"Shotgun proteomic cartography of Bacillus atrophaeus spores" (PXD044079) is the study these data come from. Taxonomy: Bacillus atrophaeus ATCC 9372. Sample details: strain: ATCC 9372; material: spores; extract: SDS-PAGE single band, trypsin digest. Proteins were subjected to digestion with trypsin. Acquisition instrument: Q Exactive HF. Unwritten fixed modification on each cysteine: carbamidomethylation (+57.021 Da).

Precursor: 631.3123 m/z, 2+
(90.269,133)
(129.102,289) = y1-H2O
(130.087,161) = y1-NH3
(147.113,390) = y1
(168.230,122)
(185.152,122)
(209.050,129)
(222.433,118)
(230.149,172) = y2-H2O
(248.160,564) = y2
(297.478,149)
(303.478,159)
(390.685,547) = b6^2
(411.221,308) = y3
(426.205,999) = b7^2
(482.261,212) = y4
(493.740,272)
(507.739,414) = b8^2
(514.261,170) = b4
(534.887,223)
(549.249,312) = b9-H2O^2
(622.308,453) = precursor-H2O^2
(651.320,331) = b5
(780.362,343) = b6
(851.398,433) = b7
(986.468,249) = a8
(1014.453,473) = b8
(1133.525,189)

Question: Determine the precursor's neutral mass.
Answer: 1260.610 Da = 2 × (m/z − 1.00728).

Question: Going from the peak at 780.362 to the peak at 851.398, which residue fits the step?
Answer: The interval measures 71.036 and matches alanine (A), residue mass 71.037.

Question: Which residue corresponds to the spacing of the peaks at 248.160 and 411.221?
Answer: Difference 163.061, in line with tyrosine (Y) (residue mass 163.063).

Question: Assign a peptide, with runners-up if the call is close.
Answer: IRDEHEAYTK - confident

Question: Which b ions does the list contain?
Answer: b4, b5, b6, b7 and b8.

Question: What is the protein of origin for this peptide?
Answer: Rieske [2Fe-2S] oxygenase (BATR1942_02845, A0ABM5LUR7), residues 144 to 153.

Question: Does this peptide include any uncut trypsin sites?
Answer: Total missed: 1 (after R2).

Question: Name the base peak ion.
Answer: m/z 426.205 is due to b7^2, that is, the first 7 residues (IRDEHEA), charge 2+.